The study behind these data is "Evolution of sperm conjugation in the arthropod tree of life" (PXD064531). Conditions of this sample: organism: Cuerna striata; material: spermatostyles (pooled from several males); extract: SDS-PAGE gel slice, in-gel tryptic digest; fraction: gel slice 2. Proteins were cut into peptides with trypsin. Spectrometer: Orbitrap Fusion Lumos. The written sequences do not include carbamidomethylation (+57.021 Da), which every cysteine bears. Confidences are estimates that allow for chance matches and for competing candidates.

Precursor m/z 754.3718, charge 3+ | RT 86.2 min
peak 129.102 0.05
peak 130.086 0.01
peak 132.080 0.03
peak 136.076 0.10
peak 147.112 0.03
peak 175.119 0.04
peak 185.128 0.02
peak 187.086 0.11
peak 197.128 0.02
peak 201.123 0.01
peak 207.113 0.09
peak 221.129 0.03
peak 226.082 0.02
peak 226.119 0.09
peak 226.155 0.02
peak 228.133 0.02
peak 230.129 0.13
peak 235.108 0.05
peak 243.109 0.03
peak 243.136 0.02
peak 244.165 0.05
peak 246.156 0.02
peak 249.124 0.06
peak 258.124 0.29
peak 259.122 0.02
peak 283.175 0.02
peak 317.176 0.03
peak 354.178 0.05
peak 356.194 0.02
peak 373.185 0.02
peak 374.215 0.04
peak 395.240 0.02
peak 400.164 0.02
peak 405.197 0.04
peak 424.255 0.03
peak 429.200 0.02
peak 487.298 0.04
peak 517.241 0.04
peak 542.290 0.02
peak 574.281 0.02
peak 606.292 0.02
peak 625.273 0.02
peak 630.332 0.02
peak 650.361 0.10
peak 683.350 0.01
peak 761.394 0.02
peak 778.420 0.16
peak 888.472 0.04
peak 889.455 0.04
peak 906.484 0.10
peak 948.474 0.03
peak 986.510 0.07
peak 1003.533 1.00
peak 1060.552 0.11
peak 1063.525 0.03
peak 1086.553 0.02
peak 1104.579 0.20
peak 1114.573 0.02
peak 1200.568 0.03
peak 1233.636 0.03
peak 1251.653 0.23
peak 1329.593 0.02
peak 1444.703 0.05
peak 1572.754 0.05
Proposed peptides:
1) AYLNQVPQFHDFLNSENPK	very likely
Modified residues: none
Elemental formula: C103H149N27O31
Precursor error: +1.0 ppm
Cleavages seen: 8 of 18
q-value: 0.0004
Measured neutral mass: 2260.094 Da
Matched peaks: 129.102: y(1)-H2O, 130.086: y(1)-NH3, 136.076: imm Y, 147.112: y(1), 207.113: a(2), 226.155: y(2)-H2O, 235.108: b(2), 244.165: y(2), 574.281: y(5), 948.474: y(8), 1063.525: y(9), 1200.568: y(10), 1572.754: y(13)
Looks chimeric with: AWFTPQQYIQAR [z=2] - 175.119: y(1), 246.156: y(2), 258.124: b(2), 374.215: y(3), 487.298: y(4), 650.361: y(5), 778.420: y(6), 906.484: y(7), 1003.533: y(8), 1104.579: y(9), 1251.653: y(10)